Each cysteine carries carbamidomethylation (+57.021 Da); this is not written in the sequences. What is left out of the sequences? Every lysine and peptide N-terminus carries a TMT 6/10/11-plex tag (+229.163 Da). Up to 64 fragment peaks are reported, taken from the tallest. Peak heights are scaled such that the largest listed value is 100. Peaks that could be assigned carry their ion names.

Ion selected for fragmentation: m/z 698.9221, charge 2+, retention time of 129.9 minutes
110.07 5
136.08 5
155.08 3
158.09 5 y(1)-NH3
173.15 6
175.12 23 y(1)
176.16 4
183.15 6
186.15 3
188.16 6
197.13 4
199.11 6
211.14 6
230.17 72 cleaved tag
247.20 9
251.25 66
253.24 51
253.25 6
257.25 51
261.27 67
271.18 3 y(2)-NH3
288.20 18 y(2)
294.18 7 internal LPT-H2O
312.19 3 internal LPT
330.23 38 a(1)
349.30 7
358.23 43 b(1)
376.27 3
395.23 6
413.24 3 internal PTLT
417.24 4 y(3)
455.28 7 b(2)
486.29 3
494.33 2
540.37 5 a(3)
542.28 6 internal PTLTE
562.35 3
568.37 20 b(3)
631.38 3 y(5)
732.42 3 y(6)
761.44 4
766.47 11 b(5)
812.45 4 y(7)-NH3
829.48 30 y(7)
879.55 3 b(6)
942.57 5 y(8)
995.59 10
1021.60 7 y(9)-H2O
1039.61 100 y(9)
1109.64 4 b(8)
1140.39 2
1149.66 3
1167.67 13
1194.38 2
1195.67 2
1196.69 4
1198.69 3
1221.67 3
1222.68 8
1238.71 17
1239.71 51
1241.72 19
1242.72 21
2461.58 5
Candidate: QPLPTLTELR (high)
Molecular formula: C60[13C]4H110N15[15N]O18; Monoisotopic mass: 1395.8289 Da; Precursor mass error: +0.6 ppm; Matched intensity: 46%; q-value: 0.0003; Taxon: Mytilus galloprovincialis; Precursor neutral mass: 1395.830 Da

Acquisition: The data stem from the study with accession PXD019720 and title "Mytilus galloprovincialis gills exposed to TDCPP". The biological source of the sample is Mytilus galloprovincialis. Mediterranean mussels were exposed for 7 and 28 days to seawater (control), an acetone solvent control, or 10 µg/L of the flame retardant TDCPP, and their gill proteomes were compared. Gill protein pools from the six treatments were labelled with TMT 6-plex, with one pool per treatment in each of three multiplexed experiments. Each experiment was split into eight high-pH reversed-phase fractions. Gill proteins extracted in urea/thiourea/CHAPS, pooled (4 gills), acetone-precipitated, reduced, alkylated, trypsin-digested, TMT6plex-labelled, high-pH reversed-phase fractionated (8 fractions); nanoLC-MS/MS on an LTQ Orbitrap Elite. Sample details: run type: fraction series; material: gills; mixed conditions: control, solvent control (acetone) and TDCPP 10 µg/L at 7 and 28 days; extract: high pH reversed-phase peptide fraction; fraction: fraction 5. The digest was prepared with trypsin. Which instrument? LTQ Orbitrap Elite.